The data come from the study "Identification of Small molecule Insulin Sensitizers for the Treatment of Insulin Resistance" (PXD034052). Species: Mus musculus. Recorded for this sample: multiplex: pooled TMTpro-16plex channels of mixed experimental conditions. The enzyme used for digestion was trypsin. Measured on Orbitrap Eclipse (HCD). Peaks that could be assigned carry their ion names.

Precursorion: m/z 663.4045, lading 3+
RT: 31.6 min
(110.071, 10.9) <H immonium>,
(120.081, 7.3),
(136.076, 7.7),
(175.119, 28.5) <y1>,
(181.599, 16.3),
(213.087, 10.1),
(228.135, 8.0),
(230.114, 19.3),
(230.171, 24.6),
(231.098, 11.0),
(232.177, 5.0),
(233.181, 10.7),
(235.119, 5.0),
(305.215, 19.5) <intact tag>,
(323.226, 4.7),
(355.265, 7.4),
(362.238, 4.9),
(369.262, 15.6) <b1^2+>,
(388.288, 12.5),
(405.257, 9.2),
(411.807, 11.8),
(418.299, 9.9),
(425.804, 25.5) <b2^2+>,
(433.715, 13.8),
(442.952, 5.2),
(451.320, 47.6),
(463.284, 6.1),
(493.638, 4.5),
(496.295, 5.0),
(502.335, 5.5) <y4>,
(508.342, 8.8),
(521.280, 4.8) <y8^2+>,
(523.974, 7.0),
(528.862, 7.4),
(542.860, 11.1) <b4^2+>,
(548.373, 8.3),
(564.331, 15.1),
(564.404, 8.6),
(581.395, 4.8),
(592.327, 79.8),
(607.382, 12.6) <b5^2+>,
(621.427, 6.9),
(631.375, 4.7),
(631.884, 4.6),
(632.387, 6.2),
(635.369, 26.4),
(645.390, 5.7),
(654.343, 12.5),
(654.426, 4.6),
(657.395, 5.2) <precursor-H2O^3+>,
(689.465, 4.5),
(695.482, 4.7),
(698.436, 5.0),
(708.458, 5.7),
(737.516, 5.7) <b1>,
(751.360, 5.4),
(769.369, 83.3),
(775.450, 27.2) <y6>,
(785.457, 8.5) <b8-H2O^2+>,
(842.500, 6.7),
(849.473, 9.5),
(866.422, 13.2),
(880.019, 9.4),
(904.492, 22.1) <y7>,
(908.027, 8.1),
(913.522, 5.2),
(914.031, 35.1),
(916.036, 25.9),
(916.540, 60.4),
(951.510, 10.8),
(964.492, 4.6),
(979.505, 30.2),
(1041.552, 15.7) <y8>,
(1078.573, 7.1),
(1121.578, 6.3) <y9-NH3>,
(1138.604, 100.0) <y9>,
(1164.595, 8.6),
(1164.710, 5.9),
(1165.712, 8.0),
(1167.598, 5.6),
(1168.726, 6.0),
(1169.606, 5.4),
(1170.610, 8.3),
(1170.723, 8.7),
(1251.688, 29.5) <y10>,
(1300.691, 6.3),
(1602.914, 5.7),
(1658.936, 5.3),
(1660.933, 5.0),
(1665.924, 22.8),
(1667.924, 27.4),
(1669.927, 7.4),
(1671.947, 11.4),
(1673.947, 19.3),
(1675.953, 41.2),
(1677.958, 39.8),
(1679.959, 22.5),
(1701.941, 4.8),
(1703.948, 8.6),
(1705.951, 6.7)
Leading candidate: [TMTpro]-K[TMTpro]LPHELC[Carbamidomethyl]TLIR (0.99)
Modifications: a TMTpro tag on the N-terminus, a TMTpro tag on K1 and carbamidomethylation on C7
Chemical formula: C77[13C]14H156N20[15N]4O22S
Error: +0.9 ppm
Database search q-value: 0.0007
Protein: Mitochondrial-processing peptidase subunit alpha (Pmpca, Q9DC61)
Location: 459-469
Neutral mass: 1987.192 Da
Order taken from the database: L6-C7, T8-I10